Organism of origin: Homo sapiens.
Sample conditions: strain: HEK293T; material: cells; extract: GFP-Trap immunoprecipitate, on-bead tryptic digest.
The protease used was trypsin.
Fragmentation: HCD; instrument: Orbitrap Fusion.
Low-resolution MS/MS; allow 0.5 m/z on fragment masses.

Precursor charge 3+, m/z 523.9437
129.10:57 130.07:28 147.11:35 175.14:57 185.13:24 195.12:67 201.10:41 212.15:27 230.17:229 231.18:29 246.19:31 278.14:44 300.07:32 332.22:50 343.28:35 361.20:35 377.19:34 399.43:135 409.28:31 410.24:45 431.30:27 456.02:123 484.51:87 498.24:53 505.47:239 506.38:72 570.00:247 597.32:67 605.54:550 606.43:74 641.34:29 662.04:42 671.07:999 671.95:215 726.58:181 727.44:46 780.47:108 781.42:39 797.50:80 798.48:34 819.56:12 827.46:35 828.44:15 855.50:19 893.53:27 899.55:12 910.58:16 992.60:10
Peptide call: TQMAEVLPSPRGQR (confident, 99%)
Monoisotopic mass: 1568.8093 Da
Intensity explained: 68%
Backbone bonds with an ion: 7 of 13
Taxon: Homo sapiens
Observed mass: 1568.809 Da
Matched peaks: y1 at 175.14, y7 at 797.50, y7++ at 399.43, y8 at 910.58, y8++ at 456.02, y9++ at 505.47, y10++ at 570.00, y11++ at 605.54, y12++ at 671.07, b2 at 230.17, b3 at 361.20, y4-H2O at 498.24, y7-NH3 at 780.47, y8-NH3 at 893.53, y13-H2O+++ at 484.51, b2-H2O at 212.15, y7-NH3 M+1 at 781.42, y7 M+1 at 798.48